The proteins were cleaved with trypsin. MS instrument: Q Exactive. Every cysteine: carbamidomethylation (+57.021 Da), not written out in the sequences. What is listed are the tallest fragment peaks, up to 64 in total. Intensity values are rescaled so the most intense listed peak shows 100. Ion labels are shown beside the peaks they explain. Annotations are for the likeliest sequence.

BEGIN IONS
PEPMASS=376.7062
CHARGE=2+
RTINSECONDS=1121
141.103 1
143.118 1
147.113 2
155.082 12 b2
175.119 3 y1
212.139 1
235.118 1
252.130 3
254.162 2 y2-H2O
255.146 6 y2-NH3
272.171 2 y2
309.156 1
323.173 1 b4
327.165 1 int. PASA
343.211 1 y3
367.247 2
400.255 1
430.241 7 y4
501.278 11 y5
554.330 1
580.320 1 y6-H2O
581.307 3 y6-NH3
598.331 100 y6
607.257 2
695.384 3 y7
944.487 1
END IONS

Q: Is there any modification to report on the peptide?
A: No modifications to list.

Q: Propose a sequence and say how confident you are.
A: GPPASAPR (prob. 99%)